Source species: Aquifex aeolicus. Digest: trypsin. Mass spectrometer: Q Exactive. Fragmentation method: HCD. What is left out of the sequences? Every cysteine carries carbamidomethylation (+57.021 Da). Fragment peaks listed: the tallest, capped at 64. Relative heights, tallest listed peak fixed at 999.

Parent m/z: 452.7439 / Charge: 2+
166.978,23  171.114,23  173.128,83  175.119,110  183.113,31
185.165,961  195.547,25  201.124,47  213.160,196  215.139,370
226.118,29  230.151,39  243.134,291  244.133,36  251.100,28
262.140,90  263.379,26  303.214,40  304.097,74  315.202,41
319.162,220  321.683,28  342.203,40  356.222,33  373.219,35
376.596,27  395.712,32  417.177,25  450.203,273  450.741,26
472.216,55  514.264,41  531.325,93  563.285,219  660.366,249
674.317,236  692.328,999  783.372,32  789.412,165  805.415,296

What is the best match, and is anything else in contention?
VIELMGDK
Assignment confidence: 0.99

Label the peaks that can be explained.
692.328	y6+
185.165	a2+
215.139	int(IE-CO)
805.415	y7+
243.134	int(IE)
450.203	y4+
674.317	y6-H2O+
319.162	y3+
563.285	y5+
213.160	b2+
262.140	y2+
304.097	int(MGD)
342.203	b3+
417.177	int(LMGD)

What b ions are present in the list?
b2 and b3.

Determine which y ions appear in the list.
y2, y3, y4, y5, y6 and y7.